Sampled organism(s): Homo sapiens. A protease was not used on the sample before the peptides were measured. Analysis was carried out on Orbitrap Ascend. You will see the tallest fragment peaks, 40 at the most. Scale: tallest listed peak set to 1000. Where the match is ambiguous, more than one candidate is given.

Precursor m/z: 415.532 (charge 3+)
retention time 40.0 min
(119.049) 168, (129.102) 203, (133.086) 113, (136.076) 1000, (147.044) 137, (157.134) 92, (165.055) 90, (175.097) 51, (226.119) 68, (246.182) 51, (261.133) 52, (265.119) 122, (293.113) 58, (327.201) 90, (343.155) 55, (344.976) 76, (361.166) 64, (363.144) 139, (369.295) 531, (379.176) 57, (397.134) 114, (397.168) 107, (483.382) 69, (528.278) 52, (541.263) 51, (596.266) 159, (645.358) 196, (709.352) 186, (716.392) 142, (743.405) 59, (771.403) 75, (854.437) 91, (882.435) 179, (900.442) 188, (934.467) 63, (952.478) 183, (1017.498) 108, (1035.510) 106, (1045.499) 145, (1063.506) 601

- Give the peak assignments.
  596.266 (y4) | 709.352 (y5 +I) | 952.478 (y7 +DK) | 541.263 (y8(2+) +E) | 293.113 (b2 +YE) | 934.467 (b7) | 1063.506 (b8 +E) | 1045.499 (b8-18) | 265.119 (a2) | 1035.510 (a8) | 528.278 (int(IREE)) | 136.076 (imm. Y)

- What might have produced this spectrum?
  1) YEDKIREEY [firm, 99%]